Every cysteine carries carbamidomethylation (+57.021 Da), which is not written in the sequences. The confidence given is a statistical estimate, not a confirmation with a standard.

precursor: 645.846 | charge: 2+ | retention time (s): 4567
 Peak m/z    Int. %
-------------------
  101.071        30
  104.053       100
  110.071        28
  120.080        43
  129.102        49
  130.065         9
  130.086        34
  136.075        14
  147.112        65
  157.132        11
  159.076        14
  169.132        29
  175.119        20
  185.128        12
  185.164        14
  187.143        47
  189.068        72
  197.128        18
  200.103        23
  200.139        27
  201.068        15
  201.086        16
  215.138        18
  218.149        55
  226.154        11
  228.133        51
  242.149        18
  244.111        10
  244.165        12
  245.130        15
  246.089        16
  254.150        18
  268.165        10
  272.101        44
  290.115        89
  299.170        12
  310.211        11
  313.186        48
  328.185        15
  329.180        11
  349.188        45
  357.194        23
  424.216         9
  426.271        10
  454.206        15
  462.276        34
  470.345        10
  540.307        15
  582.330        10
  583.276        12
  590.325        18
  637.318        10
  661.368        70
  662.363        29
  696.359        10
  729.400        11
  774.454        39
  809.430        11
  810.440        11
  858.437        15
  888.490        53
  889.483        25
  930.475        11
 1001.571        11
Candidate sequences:
#1 MGTLNLAQLMAK, 99%
Modifications: none | Monoisotopic mass: 1289.6836 Da | Matched intensity: 69% | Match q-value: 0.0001 | Taxon: Nitrospira moscoviensis | Precursor neutral mass: 1289.677 Da
Fragment annotation: y1 +K (147.112) | y2 +A (218.149) | y3 +M (349.188) | y4 +L (462.276) | y5 +Q (590.325) | y6 +A (661.368) | y7 +L (774.454) | y8 +N (888.490) | y9 +L (1001.571) | b2 +MG (189.068) | b3 +T (290.115) | y1-H2O (129.102) | y1-NH3 (130.086) | y2-H2O (200.139) | b3-H2O (272.101) | int(LA-CO) (157.132) | int(GT) (159.076) | int(LA) (185.128) | int(TL-CO) (187.143) | int(TL-H2O) (197.128) | int(AQ) (200.103) | int(TL) (215.138) | int(LN) (228.133) | int(QL) (242.149) | int(LM) (245.130) | int(NLA) (299.170) | int(LAQ) (313.186) | int(TLN) (329.180) | int(LAQL) (426.271) | Q immonium (101.071) | M immonium (104.053)

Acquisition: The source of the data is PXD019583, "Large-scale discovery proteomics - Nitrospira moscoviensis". The sample comes from Nitrospira moscoviensis. Recorded for this sample: run type: fraction series; strain: M-1; genome: NZ_CP011801.1; material: cells; medium: NOB mineral salts medium with nitrite; setting: membrane bioreactor, steady state; extract: soluble protein fraction, high pH reversed-phase fractionated; fraction: high pH fraction 7. Proteolysis was carried out with trypsin. Mass spectrometer: Q Exactive.